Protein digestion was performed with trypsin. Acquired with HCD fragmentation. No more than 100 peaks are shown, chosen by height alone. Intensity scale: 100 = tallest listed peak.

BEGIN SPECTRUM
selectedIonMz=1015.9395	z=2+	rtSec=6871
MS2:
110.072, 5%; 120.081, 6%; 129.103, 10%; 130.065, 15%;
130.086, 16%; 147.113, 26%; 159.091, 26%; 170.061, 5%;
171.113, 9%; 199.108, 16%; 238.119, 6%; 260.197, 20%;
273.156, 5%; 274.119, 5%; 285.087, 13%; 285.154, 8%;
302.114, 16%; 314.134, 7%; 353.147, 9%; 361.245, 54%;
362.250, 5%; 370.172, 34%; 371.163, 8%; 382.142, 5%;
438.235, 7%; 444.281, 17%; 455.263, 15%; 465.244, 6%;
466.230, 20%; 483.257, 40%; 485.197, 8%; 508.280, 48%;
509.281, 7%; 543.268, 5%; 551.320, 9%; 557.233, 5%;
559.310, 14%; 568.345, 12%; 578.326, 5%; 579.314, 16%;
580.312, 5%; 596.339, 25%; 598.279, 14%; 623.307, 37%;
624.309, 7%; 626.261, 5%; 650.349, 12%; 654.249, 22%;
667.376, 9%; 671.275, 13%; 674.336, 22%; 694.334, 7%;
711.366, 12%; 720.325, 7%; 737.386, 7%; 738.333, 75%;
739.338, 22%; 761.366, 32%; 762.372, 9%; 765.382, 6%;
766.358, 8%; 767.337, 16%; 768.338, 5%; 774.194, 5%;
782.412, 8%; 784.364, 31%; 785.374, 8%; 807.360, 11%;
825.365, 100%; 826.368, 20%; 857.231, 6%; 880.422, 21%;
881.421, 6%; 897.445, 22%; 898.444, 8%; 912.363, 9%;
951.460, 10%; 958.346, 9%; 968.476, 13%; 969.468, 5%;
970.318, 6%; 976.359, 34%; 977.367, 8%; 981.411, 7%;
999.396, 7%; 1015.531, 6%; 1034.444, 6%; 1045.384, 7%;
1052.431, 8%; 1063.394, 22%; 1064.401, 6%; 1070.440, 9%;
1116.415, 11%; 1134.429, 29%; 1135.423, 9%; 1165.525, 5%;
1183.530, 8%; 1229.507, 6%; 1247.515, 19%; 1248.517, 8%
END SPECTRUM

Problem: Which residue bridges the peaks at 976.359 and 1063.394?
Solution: The separation is 87.035, consistent with serine (S) at residue mass 87.032.

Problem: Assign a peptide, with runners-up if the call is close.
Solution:
1) WDPTGNLLASC[Trioxidation]SDDM[Oxidation]TLK	90%

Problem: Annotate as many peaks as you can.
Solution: y1+ +K at 147.11 | y2+ +L at 260.20 | y3+ +T at 361.25 | y4+ +M[Oxidation] at 508.28 | y5+ +D at 623.31 | y6+ +D at 738.33 | y7+ +S at 825.37 | y8+ +C[Trioxidation] at 976.36 | y9+ +S at 1063.39 | y10+ +A at 1134.43 | y11+ +L at 1247.52 | b2+ +WD at 302.11 | b5+ +PTG at 557.23 | b6+ +N at 671.28 | b7+ +L at 784.36 | b8+ +L at 897.45 | b9+ +A at 968.48 | y1-H2O+ at 129.10 | y1-NH3+ at 130.09 | y4-CH4SO+ at 444.28 | y5-CH4SO+ at 559.31 | y6-CH4SO+ at 674.34 | y6-H2O+ at 720.33 | y7-CH4SO+ at 761.37 | y7-H2O+ at 807.36 | y8-CH4SO+ at 912.36 | y8-H2O+ at 958.35 | y9-CH4SO+ at 999.40 | y9-H2O+ at 1045.38 | y10-H2O+ at 1116.42 | y11-H2O+ at 1229.51 | b6-NH3+ at 654.25 | b7-H2O+ at 766.36 | b7-NH3+ at 767.34 | b8-NH3+ at 880.42 | b9-NH3+ at 951.46 | a2+ at 274.12 | int PT-CO at 171.11 | int PT at 199.11 | int GNL at 285.15 | int DPT at 314.13 | int PTGN at 370.17 | int PTGNL at 483.26 | int PTGNLL at 596.34 | immonium W at 159.09 | y3+ isotope at 362.25 | y4+ isotope at 509.28 | y5+ isotope at 624.31 | y6+ isotope at 739.34 | y7-CH4SO+ isotope at 762.37 | b7-NH3+ isotope at 768.34 | b7+ isotope at 785.37 | y7+ isotope at 826.37 | b8-NH3+ isotope at 881.42 | b8+ isotope at 898.44 | y8+ isotope at 977.37 | y9+ isotope at 1064.40 | y10+ isotope at 1135.42 | y11+ isotope at 1248.52

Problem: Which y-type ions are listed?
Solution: y1, y2, y3, y4, y5, y6, y7, y8, y9, y10 and y11.

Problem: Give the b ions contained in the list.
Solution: b2, b5, b6, b7, b8 and b9.

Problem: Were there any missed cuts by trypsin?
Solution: None.

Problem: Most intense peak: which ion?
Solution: The ion at m/z 825.365 is y7+, corresponding to the last 7 residues (SDDMTLK), charge 1+.